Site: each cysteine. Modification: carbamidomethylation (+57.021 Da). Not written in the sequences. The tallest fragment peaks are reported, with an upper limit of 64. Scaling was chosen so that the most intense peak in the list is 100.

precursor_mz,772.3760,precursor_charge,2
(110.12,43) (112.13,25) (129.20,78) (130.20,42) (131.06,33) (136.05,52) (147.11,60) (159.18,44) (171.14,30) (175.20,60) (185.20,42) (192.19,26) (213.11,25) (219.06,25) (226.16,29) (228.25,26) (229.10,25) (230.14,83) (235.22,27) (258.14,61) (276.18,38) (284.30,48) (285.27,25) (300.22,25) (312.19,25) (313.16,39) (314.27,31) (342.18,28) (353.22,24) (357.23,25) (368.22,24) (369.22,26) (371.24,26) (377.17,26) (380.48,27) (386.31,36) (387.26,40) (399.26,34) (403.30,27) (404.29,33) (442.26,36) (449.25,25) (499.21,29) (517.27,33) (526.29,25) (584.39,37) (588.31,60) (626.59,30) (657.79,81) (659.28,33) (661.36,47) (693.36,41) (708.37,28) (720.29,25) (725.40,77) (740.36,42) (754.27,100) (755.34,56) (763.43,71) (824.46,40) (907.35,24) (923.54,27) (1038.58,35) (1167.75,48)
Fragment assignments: y1 +K 147.11, y2 +E 276.18, y3 +Q 404.29, y4 +L 517.27, y5 +A 588.31, y6 +H 725.40, y7 +V 824.46, y8 +V 923.54, y9 +D 1038.58, y10 +E 1167.75, y10(2+) 584.39, y11(2+) +M(+15.99) 657.79, y12(2+) +A 693.36, b2 +SA 159.18, b3 +A 230.14, b4 +M(+15.99) 377.17, b7 +EDV 720.29, y1-H2O 129.20, y4-H2O 499.21, y6-NH3 708.37, b3-NH3 213.11, precursor-H2O(2+) 763.43, immonium H 110.12
Rank 1: SAAM(+15.99)EDVVHALQEK (secure)
Modified residues: oxidation on M4 | Molecular formula: C64H106N18O24S | Share of listed intensity explained: 43% | Backbone bonds with an ion: 12 of 13 | Residues whose order the peaks leave open: S1-A2

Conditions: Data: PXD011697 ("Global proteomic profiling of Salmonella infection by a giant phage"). Derived from Salmonella phage SPN3US. Recorded for this sample: material: cells; medium: M9CA medium with glucose. Cleaved with trypsin. The measurements were made on Orbitrap Fusion Lumos. Expect fragment mass errors of up to 0.5 m/z.